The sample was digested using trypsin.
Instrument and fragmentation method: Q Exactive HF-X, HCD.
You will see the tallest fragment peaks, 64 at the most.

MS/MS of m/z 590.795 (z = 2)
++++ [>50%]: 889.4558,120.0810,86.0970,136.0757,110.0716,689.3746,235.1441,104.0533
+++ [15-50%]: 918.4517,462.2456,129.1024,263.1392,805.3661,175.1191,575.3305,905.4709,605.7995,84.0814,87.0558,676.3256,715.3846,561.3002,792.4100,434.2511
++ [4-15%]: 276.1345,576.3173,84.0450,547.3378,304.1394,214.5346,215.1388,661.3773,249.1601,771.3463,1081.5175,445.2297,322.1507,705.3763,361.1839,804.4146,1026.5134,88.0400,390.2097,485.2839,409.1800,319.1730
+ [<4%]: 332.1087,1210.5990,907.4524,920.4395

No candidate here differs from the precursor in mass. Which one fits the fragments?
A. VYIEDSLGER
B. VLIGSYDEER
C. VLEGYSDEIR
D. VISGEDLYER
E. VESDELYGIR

VYIEDSLGER, listed as A. Matched b and y ions per candidate: 8 for A, 2 for B, 2 for C, 2 for D and 2 for E.

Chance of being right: 99%
Peaks accounted for: 86.10 is immonium L/I; 136.08 is immonium Y; 235.14 is a(2); 918.45 is y(8); 263.14 is b(2); 805.37 is y(7); 175.12 is y(1); 676.33 is y(6); 561.30 is y(5); 84.05 is immonium E-H2O; 1081.52 is y(9); 361.18 is y(3); 88.04 is immonium D; 332.11 is int(EDS)
Another precursor seems to contribute: RAAYLNMSEDPSHPSMALNTR (4+), giving 390.21 is y(3); 462.25 is b(4); 575.33 is b(5); 689.37 is b(6); 705.38 is y(6); 889.46 is y(8); 907.45 is b(8); 1026.51 is y(9); 1210.60 is y(11)